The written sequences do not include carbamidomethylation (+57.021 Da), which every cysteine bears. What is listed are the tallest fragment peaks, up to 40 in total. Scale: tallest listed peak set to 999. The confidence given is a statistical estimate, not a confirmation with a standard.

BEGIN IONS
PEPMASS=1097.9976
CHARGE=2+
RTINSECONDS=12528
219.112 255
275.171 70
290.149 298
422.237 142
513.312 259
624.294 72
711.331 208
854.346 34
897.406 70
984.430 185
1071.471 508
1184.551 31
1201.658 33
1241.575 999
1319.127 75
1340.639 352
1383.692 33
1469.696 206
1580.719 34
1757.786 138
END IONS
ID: FAAFCQEVGLSSWSSDFGAK via the M+1 peak, probability 90%
Formula: C99H140N24O31S | Monoisotopic mass: 2192.9837 Da | Share of listed intensity explained: 90% | Cleavages seen: 14 of 19
Matched peaks:
mz,ion
219.112,b2+
275.171,y3+
290.149,b3+
422.237,y4+
624.294,y6+
711.331,y7+
854.346,b7+
897.406,y8+
984.430,y9+
1071.471,y10+
1184.551,y11+
1241.575,y12+
1340.639,y13+
1469.696,y14+
1580.719,y15-NH3+
1757.786,y16+

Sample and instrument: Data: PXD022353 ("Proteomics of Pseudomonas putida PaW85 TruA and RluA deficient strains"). organism=Pseudomonas putida KT2440. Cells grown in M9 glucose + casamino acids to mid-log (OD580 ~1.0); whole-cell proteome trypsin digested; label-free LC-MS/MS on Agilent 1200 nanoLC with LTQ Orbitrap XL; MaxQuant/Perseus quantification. Sample conditions: strain: PaW85 (KT2440 isogenic); material: whole cells; genotype: truA deletion; medium: M9 glucose + casamino acids; time: mid-log phase. Cleaved with trypsin. The measurements were made on LTQ Orbitrap XL.